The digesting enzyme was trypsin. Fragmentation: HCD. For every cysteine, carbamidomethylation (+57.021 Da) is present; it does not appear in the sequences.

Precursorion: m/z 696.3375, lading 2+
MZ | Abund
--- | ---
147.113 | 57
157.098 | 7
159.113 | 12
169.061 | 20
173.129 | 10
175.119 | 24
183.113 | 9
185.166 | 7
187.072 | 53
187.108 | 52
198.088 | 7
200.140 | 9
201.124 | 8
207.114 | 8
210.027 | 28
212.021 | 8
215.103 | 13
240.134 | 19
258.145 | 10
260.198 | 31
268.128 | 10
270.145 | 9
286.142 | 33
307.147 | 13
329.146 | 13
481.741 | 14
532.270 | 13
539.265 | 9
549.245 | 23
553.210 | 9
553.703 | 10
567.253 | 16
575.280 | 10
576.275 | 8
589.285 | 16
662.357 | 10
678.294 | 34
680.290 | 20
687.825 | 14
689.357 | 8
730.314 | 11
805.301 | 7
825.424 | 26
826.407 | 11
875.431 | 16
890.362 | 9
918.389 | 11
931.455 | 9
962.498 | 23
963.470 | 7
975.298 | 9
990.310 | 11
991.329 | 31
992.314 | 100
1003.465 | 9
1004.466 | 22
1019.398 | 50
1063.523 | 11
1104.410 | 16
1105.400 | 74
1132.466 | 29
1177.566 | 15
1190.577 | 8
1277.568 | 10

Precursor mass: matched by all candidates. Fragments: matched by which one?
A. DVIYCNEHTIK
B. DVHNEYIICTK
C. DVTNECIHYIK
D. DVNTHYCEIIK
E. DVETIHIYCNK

Option D.

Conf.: 0.99
Fragment matches:
| m/z | ion |
|---|---|
| 147.113 | y1 |
| 187.108 | a2 |
| 215.103 | b2 |
| 260.198 | y2 |
| 329.146 | b3 |
| 481.741 | y7++ |
| 532.270 | y8++ |
| 549.245 | b5-H2O |
| 567.253 | b5 |
| 589.285 | y9++ |
| 662.357 | y5 |
| 687.825 | precursor-NH3++ |
| 730.314 | b6 |
| 825.424 | y6 |
| 890.362 | b7 |
| 1019.398 | b8 |
| 1063.523 | y8 |
| 1132.466 | b9 |
| 1177.566 | y9 |